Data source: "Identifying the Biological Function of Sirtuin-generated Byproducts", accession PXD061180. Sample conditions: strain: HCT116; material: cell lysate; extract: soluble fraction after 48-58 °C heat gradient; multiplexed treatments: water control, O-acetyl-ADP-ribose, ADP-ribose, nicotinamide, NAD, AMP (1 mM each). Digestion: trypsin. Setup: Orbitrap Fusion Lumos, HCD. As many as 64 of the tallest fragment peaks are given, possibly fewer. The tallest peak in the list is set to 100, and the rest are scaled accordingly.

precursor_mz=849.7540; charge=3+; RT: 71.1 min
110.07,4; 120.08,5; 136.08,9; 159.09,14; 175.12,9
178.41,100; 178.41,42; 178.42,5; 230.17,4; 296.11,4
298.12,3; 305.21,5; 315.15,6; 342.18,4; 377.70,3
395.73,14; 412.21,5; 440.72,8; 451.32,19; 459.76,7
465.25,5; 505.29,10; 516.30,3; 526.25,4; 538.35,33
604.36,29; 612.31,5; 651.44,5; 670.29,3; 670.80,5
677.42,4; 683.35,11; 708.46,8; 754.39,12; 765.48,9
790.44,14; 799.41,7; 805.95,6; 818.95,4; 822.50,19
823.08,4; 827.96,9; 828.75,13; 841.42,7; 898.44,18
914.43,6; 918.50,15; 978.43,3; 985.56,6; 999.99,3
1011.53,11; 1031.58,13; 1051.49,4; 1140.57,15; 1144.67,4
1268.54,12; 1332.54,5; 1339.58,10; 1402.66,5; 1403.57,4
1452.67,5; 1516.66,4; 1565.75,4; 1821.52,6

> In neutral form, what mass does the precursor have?
The value is 2546.240 Da, the product of (m/z − 1.00728) and 3.

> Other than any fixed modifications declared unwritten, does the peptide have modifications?
Yes, the peptide bears a TMTpro tag on the N-terminus, carbamidomethylation on C1, carbamidomethylation on C11 and a TMTpro tag on K18.

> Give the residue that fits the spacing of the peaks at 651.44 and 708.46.
The observed gap, 57.02, agrees with the residue mass of glycine (G), 57.02.

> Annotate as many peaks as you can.
m/z 451.32: y1 +K[TMTpro]
m/z 538.35: y2 +S
m/z 651.44: y3 +L
m/z 708.46: y4 +G
m/z 765.48: y5 +G
m/z 822.50: y6 +G
m/z 985.56: y7 +Y
m/z 465.25: b1 +[TMTpro]-C[Carbamidomethyl]
m/z 612.31: b2 +F
m/z 683.35: b3 +A
m/z 754.39: b4 +A
m/z 841.42: b5 +S
m/z 898.44: b6 +G
m/z 1011.53: b7 +L
m/z 1140.57: b8 +E
m/z 1402.66: b10 +FD
m/z 120.08: imm. F
m/z 136.08: imm. Y
m/z 305.21: tag ion

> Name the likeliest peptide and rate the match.
[TMTpro]-C[Carbamidomethyl]FAASGLEFDC[Carbamidomethyl]YGGGLSK[TMTpro]
ID confidence: confident

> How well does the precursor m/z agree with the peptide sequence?
Using the theoretical m/z of 849.7550, one obtains an error of -1.1 ppm.

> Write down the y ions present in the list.
y1, y2, y3, y4, y5, y6 and y7.